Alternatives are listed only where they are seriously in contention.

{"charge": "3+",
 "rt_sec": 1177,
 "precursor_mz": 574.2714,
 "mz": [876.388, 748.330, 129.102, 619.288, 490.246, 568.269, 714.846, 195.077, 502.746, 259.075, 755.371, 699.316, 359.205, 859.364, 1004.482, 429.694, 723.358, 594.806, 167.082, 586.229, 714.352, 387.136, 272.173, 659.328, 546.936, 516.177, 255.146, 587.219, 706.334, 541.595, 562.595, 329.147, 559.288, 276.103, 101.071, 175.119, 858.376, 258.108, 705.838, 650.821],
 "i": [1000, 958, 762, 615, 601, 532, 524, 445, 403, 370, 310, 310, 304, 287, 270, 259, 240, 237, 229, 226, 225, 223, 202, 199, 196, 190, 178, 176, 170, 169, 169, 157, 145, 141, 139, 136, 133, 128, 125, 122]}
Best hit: QM[Oxidation]QEALKQEEMSPR
ID confidence: very strong
Formula: C69H117N21O26S2; Theoretical neutral mass: 1719.7920 Da; Mass error: +0.2 ppm; Explained intensity: 79%; Bonds covered: 12 of 13; Organism: Toxoplasma gondii; Measured neutral mass: 1719.792 Da; Residues the ladder does not order: Q1-M2
Identified fragments: 101.071 is a1 | 175.119 is y1 | 255.146 is y2-NH3 | 258.108 is int(QE) | 259.075 is b2-NH3 | 272.173 is y2 | 276.103 is b2 | 329.147 is int(QEA) | 359.205 is y3 | 387.136 is b3-NH3 | 429.694 is y7-H2O^2 | 490.246 is y4 | 502.746 is y8^2 | 516.177 is b4-NH3 | 559.288 is y9^2 | 568.269 is prec-H2O^3 | 586.229 is b5-H2O | 587.219 is b5-NH3 | 594.806 is y10^2 | 619.288 is y5 | 650.821 is y11-NH3^2 | 659.328 is y11^2 | 699.316 is b6-H2O | 714.352 is y12-H2O^2 | 714.846 is y12-NH3^2 | 723.358 is y12^2 | 748.330 is y6 | 858.376 is y7-H2O | 859.364 is y7-NH3 | 876.388 is y7 | 1004.482 is y8

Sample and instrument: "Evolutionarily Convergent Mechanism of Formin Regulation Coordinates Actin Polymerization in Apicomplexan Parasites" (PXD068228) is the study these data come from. Source species: Toxoplasma gondii ME49. Sample conditions: strain: ME49; extract: in-gel tryptic digest. The digesting enzyme was trypsin. Spectra from Orbitrap Eclipse.